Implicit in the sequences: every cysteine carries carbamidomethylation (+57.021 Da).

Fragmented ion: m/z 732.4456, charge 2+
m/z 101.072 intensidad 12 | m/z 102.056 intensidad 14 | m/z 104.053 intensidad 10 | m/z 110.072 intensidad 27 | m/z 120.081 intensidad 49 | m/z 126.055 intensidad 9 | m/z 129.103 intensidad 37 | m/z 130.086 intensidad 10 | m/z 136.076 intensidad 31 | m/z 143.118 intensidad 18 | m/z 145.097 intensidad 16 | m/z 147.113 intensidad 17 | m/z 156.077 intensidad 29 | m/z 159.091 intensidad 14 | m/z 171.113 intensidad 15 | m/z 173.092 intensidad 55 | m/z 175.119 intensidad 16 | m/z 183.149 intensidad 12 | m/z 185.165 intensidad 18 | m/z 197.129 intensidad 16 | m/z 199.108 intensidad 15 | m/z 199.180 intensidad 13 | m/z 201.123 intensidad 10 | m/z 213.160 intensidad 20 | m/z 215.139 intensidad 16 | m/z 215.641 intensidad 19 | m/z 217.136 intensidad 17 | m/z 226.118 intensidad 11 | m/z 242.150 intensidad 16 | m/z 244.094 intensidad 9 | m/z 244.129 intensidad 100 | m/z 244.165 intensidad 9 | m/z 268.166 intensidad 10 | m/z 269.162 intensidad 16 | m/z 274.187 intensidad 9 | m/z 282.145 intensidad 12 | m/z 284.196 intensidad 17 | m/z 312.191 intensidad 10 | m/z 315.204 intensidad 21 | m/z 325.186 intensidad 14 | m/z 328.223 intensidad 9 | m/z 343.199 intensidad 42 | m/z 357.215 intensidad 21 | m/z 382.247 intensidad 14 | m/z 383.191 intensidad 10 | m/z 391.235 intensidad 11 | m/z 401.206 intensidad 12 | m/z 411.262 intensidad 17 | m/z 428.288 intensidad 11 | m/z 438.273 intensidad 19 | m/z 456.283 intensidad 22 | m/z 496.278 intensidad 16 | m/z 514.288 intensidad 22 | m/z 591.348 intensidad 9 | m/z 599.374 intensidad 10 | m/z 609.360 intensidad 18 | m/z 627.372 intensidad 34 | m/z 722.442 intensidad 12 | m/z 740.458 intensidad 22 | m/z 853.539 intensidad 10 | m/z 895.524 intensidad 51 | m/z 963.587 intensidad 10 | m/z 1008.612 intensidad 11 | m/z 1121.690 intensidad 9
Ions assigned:
| m/z | ion |
|---|---|
| 156.077 | y1 |
| 269.162 | y2 |
| 382.247 | y3 |
| 895.524 | y8 |
| 1008.612 | y9 |
| 1121.690 | y10 |
| 173.092 | b2 |
| 244.129 | b3 |
| 343.199 | b4 |
| 456.283 | b5 |
| 226.118 | b3-H2O |
| 325.186 | b4-H2O |
| 438.273 | b5-H2O |
| 145.097 | a2 |
| 315.204 | a4 |
| 428.288 | a5 |
| 242.150 | internal-AAV |
| 284.196 | internal-AVL |
| 312.191 | internal-LPT |
| 328.223 | internal-TLL |
| 401.206 | internal-PTTT |
| 514.288 | internal-PTTTL |
| 627.372 | internal-PTTTLL |
| 110.072 | H immonium |
Candidates:
1. TAAVLLPTTTLLLH (confidence 99%)
PTMs: none | Elemental formula: C68H118N16O19 | Monoisotopic mass: 1462.8759 Da | Mass error: +0.5 ppm | Backbone bonds with an ion: 8 of 13 | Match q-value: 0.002 | Species: Echinococcus multilocularis | Precursor neutral mass: 1462.877 Da | Cleavage: one end was not made by the enzyme | Residues whose order the peaks leave open: T1-A2, P7-L11

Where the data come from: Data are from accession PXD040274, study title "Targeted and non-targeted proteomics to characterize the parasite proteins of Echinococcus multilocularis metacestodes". The sample is from Echinococcus multilocularis. Sample conditions: material: metacestode vesicle tissue; method: nanoLC C18, Q Exactive, data-dependent label-free. The peptides come from proteins digested with trypsin. Ion dissociation was performed by HCD.